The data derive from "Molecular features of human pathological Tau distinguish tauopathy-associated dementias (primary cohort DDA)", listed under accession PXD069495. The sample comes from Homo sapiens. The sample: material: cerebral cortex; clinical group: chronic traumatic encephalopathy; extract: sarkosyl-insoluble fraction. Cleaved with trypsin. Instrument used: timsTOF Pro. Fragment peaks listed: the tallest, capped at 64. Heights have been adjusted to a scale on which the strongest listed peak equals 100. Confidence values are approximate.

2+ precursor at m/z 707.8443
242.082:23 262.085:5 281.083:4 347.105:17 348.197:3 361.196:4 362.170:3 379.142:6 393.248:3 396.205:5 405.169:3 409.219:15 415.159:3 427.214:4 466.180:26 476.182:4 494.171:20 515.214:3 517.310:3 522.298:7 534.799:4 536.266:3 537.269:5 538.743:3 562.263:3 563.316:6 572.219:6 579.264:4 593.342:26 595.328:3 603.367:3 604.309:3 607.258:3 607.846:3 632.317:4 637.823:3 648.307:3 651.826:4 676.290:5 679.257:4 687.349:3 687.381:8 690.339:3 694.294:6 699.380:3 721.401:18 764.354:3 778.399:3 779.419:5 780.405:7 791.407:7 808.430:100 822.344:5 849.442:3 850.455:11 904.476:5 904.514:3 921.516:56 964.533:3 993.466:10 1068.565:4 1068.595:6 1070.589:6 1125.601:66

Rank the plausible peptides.
- DC[Propionamide]GFLSQALSFR, 0.99

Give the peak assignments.
- 262.085: a2
- 347.105: b3
- 379.142: C[Propionamide]GF internal
- 396.205: y7-NH3^2
- 409.219: y3
- 466.180: a4
- 494.171: b4
- 522.298: y4
- 534.799: y9^2
- 563.316: y10^2
- 579.264: a5
- 593.342: y5
- 607.258: b5
- 694.294: b6
- 721.401: y6
- 791.407: y7-NH3
- 808.430: y7
- 822.344: b7
- 904.476: y8-NH3
- 921.516: y8
- 1068.595: y9
- 1125.601: y10

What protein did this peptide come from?
Disks large homolog 4 (DLG4, P78352), residues 444 to 455.

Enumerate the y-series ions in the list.
y3, y4, y5, y6, y7, y8, y9 and y10.

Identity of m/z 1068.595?
Assignment for m/z 1068.595: y9, i.e. the last 9 residues (FLSQALSFR), charge 1+.